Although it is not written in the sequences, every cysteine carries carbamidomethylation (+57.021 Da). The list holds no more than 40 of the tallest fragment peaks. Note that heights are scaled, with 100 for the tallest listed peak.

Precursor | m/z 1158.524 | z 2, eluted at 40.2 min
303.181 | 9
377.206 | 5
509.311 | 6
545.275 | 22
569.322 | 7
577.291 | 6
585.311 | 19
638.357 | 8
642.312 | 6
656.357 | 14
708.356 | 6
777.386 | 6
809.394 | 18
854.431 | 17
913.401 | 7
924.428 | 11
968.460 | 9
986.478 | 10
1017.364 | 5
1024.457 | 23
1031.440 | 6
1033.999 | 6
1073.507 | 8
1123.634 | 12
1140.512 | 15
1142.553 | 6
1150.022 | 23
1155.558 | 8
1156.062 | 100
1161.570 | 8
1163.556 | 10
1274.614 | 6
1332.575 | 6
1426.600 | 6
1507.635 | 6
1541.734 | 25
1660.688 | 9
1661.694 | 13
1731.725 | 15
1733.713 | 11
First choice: ALAESLASENSSMTDTYNQQR, fairly confident
Elemental formula: C93H150N28O39S
Theoretical neutral mass: 2315.0336 Da
Explained intensity: 41%
Neutral mass: 2315.033 Da
Marked peaks: 303.181 is y2, 545.275 is y4, 638.357 is b7-H2O, 656.357 is b7, 708.356 is y5, 809.394 is y6, 854.431 is b9-H2O, 924.428 is y7, 968.460 is b10-H2O, 986.478 is b10, 1073.507 is b11, 1142.553 is b12-H2O, 1150.022 is precursor-NH3^2+, 1426.600 is y12-H2O, 1507.635 is b15, 1660.688 is y14, 1661.694 is y14 13C, 1731.725 is y15

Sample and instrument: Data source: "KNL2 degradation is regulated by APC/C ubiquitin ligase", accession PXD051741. The sample material stems from Arabidopsis thaliana. The study asks how the kinetochore protein KNL2 is degraded in Arabidopsis and tests the role of the APC/C ubiquitin ligase. Tagged KNL2 was affinity-purified from Arabidopsis suspension cells, and the co-purified proteins were identified by gel-based LC-MS/MS to find interaction partners, including ubiquitin-pathway proteins. Sample details: extract: IgG bead affinity purification, in-gel tryptic digest. Cleaved with trypsin. The spectra were recorded on maXis.